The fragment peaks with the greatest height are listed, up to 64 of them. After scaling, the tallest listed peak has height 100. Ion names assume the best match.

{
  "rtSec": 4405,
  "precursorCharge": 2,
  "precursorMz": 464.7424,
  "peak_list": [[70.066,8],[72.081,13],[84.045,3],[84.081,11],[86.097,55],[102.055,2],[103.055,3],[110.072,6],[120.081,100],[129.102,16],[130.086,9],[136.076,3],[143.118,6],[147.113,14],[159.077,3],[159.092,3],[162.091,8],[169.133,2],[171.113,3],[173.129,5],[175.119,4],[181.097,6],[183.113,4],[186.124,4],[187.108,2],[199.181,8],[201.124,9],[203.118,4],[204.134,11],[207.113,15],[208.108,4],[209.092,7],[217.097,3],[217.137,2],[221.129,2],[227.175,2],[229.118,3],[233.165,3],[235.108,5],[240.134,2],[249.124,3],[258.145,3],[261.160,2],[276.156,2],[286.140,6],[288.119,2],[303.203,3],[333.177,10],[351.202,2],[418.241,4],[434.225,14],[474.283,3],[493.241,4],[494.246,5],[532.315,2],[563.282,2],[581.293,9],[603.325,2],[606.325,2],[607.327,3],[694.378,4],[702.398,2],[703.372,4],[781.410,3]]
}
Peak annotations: 147.113: y1 | 276.156: y2 | 333.177: y3 | 434.225: y4 | 581.293: y5 | 694.378: y6 | 781.410: y7 | 235.108: b2 | 129.102: y1-H2O | 130.086: y1-NH3 | 258.145: y2-H2O | 563.282: y5-H2O | 217.097: b2-H2O | 207.113: a2 | 159.077: int TG | 173.129: int SL-CO | 183.113: int SL-H2O | 201.124: int SL | 221.129: int FT-CO | 233.165: int LF-CO | 249.124: int FT | 261.160: int LF | 288.119: int TGE | 84.045: immonium E-H2O | 84.081: immonium K-NH3 | 86.097: immonium L/I | 102.055: immonium E | 120.081: immonium F
Putative peptide: FSLFTGEK
Reliability: very high
Formula: C44H65N9O13; Calculated mass: 927.4702 Da; Intensity explained: 67%; Bond coverage: 7 of 7; Order not fixed by the main ion series: none

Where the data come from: Source species: Staphylococcus aureus. Cells were lysed with lysostaphin and deoxycholate, reduced with TCEP, alkylated with chloroacetamide, precipitated with chloroform-methanol, digested with trypsin and desalted on C18. Analysis was by nanoLC reversed-phase C18 on a Q Exactive HF-X with nano-ESI. The sample: strain: SA191REV (sequence type 239); material: cells; medium: LB. Proteins were cut into peptides with trypsin.